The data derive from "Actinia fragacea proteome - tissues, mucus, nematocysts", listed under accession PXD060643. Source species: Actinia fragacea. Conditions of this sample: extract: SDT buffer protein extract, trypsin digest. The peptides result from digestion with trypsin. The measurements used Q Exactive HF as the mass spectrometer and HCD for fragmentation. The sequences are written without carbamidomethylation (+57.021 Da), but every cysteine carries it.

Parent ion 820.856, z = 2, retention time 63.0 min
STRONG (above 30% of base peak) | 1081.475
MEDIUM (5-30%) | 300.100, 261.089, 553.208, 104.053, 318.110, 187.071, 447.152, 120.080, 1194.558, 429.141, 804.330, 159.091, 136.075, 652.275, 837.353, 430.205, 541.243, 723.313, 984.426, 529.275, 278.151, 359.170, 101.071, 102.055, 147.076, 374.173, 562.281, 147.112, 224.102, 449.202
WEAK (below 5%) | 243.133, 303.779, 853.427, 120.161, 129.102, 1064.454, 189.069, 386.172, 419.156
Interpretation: EGMELPFNAVCDMK, 0.99
Mods: only the fixed ones
Elemental formula: C69H109N17O23S3
Calculated mass: 1639.7044 Da
Explained intensity: 83%
Bond coverage: 11 of 13
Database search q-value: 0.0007
From protein: Heterogeneous nuclear ribonucleoprotein U-like protein 1 (LOC116303734, A0A6P8IS67)
Location: 545-558
Residues the ladder does not order: E1-G2, C11-D12
Fragment matches: 1081.475 = y9, 300.100 = b3-H2O, 261.089 = internal-ME, 553.208 = y4, 104.053 = imm. M, 318.110 = b3, 187.071 = b2, 447.152 = b4, 120.080 = imm. F, 1194.558 = y10, 429.141 = b4-H2O, 652.275 = y5, 837.353 = y7, 430.205 = internal-PFNA, 541.243 = y9++, 723.313 = y6, 984.426 = y8, 529.275 = internal-PFNAV, 278.151 = y2, 359.170 = internal-PFN, 102.055 = a1, 374.173 = internal-MEL, 147.112 = y1, 243.133 = internal-EL, 129.102 = y1-H2O, 1064.454 = y9-NH3, 189.069 = internal-GM, 419.156 = a4